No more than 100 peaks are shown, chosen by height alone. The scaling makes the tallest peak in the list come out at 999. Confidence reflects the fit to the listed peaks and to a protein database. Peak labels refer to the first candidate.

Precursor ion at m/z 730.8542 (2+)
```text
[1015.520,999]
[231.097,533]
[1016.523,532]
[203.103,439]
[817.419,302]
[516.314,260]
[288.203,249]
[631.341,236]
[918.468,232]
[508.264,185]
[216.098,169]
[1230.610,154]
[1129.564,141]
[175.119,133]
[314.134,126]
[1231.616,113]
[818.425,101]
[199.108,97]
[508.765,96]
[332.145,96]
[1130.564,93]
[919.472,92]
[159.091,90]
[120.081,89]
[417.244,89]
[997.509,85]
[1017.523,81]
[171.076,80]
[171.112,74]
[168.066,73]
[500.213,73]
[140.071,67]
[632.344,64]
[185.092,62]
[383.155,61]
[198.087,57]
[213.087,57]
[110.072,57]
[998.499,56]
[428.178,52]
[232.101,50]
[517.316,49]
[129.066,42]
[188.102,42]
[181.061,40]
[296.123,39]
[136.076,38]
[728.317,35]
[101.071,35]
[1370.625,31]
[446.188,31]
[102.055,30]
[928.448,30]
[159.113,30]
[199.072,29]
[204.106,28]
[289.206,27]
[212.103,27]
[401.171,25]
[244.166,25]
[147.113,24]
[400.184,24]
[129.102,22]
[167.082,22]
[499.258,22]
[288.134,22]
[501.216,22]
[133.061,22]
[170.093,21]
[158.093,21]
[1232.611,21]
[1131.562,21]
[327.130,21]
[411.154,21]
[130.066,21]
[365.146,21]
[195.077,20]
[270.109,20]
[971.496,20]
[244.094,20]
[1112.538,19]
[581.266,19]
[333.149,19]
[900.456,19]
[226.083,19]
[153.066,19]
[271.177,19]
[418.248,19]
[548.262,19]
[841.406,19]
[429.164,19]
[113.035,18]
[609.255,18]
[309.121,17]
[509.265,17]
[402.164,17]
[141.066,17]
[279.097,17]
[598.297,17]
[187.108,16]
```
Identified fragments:
imm E 102.055
y1-NH3 158.093
imm W 159.091
internal PT-CO 171.112
y1 175.119
internal TN-CO 188.102
internal TN-H2O 198.087
internal PT 199.108
a2 203.103
a2 iso1 204.106
internal NP 212.103
b2-H2O 213.087
internal TN 216.098
b2 231.097
b2 iso1 232.101
y2-NH3 271.177
internal TW 288.134
y2 288.203
y2 iso1 289.206
b3-H2O 314.134
b3 332.145
b3 iso1 333.149
y3 417.244
y3 iso1 418.248
b4-H2O 428.178
b4-NH3 429.164
b4 446.188
y8-H2O++ 499.258
internal PTWD 500.213
internal PTWD iso1 501.216
y8++ 508.264
y8++ iso1 508.765
y8++ iso2 509.265
y4 516.314
y4 iso1 517.316
y5 631.341
y5 iso1 632.344
y6 817.419
y6 iso1 818.425
y7-H2O 900.456
y7 918.468
y7 iso1 919.472
y8-H2O 997.509
y8-NH3 998.499
y8 1015.520
y8 iso1 1016.523
y8 iso2 1017.523
y9-NH3 1112.538
y9 1129.564
y9 iso1 1130.564
y9 iso2 1131.562
y10 1230.610
y10 iso1 1231.616
y10 iso2 1232.611
Candidate peptides: {"TETNPTWDVEIR": "firm, 99%"}
PTMs: none; Precursor mass error: -0.3 ppm; Protein: Caper, isoform A (Caper, Q9VM49); Position in protein: 496-507; Organism: Drosophila melanogaster; Observed mass: 1459.694 Da; Order taken from the database: T1-E2

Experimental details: The biological material was derived from Drosophila melanogaster. Enzyme: trypsin. Which instrument and fragmentation? Q Exactive and HCD.